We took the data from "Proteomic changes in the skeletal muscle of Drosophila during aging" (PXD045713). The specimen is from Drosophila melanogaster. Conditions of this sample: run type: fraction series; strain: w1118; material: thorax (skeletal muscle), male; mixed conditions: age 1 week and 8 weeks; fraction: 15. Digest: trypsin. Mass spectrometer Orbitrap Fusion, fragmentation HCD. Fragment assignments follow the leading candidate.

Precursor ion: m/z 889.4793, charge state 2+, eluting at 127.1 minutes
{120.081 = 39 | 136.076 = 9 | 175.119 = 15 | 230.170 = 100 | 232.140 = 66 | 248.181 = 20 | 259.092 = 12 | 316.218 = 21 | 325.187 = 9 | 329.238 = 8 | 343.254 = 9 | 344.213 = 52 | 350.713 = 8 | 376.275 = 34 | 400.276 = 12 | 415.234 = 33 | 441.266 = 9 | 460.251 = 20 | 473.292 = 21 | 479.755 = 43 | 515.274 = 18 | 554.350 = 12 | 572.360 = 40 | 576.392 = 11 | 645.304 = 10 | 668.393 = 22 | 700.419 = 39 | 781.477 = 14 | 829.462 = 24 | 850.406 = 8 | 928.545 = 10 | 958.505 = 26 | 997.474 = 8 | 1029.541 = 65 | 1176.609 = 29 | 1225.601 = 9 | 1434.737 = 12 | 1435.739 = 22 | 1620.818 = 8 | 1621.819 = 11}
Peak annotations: 120.08 -> imm(F), 175.12 -> y1, 230.17 -> intact tag, 232.14 -> y2, 316.22 -> a1, 325.19 -> internal PLN, 344.21 -> b1, 441.27 -> b2, 460.25 -> y4, 554.35 -> b3, 668.39 -> b4, 781.48 -> b5, 850.41 -> y8, 928.55 -> b6, 997.47 -> y9, 1434.74 -> y13
Assignment: (+229.16)-NPLNLFAFGDIDGR
Probability: 0.99
Lower-ranked matches: none in contention
Elemental formula: C78[13C]4H125N20[15N]O23 | Monoisotopic mass: 1776.9362 Da | Error: +4.4 ppm | Explained intensity: 45% | Bond coverage: 9 of 13 | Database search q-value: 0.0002 | Protein match: RE33981p (anon-EST:Posey268, Q9W5T4) | Location: 463-476 | Order not fixed by the main ion series: A7-D10, I11-D12